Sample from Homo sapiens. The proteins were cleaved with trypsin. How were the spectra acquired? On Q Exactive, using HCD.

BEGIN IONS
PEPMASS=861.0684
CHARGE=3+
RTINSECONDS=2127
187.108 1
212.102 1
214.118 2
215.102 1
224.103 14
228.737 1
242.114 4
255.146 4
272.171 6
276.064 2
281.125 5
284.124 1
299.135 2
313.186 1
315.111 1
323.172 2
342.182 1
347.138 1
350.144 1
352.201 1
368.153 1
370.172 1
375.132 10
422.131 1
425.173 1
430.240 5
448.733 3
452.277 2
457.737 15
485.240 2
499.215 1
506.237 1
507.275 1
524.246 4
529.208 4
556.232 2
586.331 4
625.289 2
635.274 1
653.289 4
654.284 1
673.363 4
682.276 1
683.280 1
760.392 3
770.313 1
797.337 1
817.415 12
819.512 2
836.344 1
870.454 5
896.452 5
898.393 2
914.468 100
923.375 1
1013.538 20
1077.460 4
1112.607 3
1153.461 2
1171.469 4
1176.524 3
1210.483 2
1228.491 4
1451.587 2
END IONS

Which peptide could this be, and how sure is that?
VDC(+57.02)PGPGSGAEGSGPGSVVPGSSGVGTPR - confident

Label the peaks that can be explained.
187.11 a2; 212.10 internal-GPG; 214.12 internal-GVG; 215.10 b2; 224.10 internal-PGS-H2O; 242.11 internal-PGS; 255.15 y2-NH3; 272.17 y2; 276.06 internal-DC(+57.02); 299.14 internal-GPGS; 315.11 internal-C(+57.02)PG; 347.14 a3; 370.17 internal-PGSGA; 375.13 b3; 430.24 y4; 448.73 y10-H2O++; 457.74 y10++; 499.22 internal-PGSGAE; 507.28 y11++; 529.21 b5; 586.33 y6; 673.36 y7; 683.28 b7; 760.39 y8; 770.31 b8; 817.42 y9; 896.45 y10-H2O; 914.47 y10; 1013.54 y11; 1112.61 y12; 1153.46 b13-H2O; 1171.47 b13; 1210.48 b14-H2O; 1228.49 b14; 1451.59 b17-H2O

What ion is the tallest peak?
m/z 914.468: y10, the last 10 residues (PGSSGVGTPR), charge 1+.

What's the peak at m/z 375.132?
m/z 375.132, ion b3, the first 3 residues (VDC), charge 1+.

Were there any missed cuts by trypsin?
No missed cleavages.

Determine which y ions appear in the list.
y2, y4, y6, y7, y8, y9, y10, y11 and y12.